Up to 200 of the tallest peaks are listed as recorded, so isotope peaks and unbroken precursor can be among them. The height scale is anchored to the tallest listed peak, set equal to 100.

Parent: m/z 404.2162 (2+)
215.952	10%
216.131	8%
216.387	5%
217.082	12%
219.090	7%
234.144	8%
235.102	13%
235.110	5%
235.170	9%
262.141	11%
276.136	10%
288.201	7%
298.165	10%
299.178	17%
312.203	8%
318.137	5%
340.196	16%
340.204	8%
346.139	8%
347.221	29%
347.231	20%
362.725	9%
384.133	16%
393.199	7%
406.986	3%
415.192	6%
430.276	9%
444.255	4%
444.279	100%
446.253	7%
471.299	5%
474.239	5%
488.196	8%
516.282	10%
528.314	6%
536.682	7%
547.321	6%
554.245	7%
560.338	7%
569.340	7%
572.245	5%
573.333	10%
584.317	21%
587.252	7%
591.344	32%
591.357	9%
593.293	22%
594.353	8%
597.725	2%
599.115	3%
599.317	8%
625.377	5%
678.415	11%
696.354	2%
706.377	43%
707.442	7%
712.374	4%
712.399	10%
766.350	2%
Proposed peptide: TDFPISK
Match confidence: 99%
Mods: none
Chemical formula: C37H58N8O12
Bond coverage: 5 of 6
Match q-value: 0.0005
Peak identities:
* 216.131 = y(2)-H2O
* 217.082 = b(2)
* 234.144 = y(2)
* 346.139 = b(3)-H2O
* 347.231 = y(3)
* 444.279 = y(4)
* 573.333 = y(5)-H2O
* 591.344 = y(5)
* 706.377 = y(6)

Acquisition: The sample originates from Flavobacterium johnsoniae. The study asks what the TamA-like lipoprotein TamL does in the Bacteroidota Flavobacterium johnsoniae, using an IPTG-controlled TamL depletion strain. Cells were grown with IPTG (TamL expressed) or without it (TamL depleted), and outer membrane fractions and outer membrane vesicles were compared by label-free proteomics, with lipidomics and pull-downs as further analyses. Sample details: medium: CYE medium. The digestion used trypsin. Recorded on timsTOF Pro.